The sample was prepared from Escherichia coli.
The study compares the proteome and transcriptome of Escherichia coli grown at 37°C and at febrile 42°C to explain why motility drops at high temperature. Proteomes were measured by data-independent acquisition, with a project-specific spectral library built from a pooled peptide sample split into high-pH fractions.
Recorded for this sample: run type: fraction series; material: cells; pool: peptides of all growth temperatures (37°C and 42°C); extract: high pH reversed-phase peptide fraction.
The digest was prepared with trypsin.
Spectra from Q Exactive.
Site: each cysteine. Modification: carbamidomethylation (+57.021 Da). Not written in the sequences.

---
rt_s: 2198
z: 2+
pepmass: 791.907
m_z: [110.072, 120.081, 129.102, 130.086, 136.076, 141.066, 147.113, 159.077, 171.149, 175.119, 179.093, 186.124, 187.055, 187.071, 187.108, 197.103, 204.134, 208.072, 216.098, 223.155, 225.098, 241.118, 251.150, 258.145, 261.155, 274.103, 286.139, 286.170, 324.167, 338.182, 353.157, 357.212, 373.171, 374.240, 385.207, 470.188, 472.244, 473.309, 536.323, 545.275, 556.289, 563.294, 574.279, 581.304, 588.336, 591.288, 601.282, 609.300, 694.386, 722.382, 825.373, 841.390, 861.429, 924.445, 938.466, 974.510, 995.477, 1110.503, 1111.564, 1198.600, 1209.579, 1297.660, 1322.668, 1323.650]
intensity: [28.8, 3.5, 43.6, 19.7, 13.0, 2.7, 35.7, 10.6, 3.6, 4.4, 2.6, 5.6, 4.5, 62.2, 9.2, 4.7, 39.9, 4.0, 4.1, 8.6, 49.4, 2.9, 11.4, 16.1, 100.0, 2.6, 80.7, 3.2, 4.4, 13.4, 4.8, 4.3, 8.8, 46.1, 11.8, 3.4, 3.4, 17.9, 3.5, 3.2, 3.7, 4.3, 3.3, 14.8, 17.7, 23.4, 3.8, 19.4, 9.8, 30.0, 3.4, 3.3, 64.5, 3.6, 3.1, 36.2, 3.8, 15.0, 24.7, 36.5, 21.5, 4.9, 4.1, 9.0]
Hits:
1. GEVVSHIASDN(+0.98)VLGGK (high, 99%)
Modified residues: deamidation on N11
Chemical formula: C67H111N19O25
Cleavages seen: 12 of 15
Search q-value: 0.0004
Protein: Ribose import binding protein RbsB (rbsB, P02925)
Peak assignments: y1 = 147.113, y2 = 204.134, y3 = 261.155, y4 = 374.240, y5 = 473.309, y6 = 588.336, y9 = 861.429, y10 = 974.510, y11 = 1111.564, y11(2+) = 556.289, y12 = 1198.600, y13 = 1297.660, b2 = 187.071, b3 = 286.139, b4 = 385.207, b5 = 472.244, b6 = 609.300, b7 = 722.382, b10 = 995.477, b11 = 1110.503, b12 = 1209.579, b13 = 1322.668, y1-H2O = 129.102, y1-NH3 = 130.086, y2-H2O = 186.124, y2-NH3 = 187.108, y4-NH3 = 357.212, b6-H2O = 591.288, a2 = 159.077, a3 = 258.145, a6 = 581.304, a7 = 694.386, internal-SH-CO = 197.103, internal-HI-CO = 223.155, internal-SH = 225.098, internal-HI = 251.150, internal-ASD = 274.103, internal-VSH = 324.167, internal-SHI = 338.182, Imm-H = 110.072